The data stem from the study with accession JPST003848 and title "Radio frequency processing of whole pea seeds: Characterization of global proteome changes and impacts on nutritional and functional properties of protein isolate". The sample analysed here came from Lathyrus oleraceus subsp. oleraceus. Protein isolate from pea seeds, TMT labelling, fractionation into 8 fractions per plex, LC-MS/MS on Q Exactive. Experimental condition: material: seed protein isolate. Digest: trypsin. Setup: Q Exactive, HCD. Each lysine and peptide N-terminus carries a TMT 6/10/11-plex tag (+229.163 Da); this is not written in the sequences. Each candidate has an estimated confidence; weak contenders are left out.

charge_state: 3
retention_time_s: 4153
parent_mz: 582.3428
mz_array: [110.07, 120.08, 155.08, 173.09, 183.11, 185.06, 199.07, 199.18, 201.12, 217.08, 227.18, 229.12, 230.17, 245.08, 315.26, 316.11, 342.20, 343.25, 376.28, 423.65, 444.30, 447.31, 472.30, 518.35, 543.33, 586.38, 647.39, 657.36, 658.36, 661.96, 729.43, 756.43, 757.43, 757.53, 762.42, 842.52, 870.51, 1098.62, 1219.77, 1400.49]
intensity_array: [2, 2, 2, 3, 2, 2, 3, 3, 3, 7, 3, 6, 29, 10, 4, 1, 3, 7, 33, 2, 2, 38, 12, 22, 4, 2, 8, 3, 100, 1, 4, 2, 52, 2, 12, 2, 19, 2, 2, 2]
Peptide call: LEADVLLDEAAK (confidence 99%)
Mods: only the fixed ones | Calculated mass: 1744.0024 Da | Cleavages seen: 11 of 11 | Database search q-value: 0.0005 | Protein: Protein DJ-1 B (KIW84_056706, A0A9D4X3Y5) | Protein positions: 302-313 | Organism: Pisum sativum | Precursor neutral mass: 1744.007 Da
Labelled peaks:
- 199.18: internal LL-CO
- 201.12: internal LD-CO
- 217.08: internal DE-CO
- 227.18: internal LL
- 229.12: internal LD
- 230.17: tag ion
- 245.08: internal DE
- 315.26: a1
- 316.11: internal EAD
- 342.20: internal LLD
- 343.25: b1
- 376.28: y1
- 444.30: a2
- 447.31: y2
- 472.30: b2
- 518.35: y3
- 543.33: b3
- 647.39: y4
- 658.36: b4
- 729.43: a5
- 757.43: b5
- 762.42: y5
- 842.52: a6
- 870.51: b6
- 1098.62: b8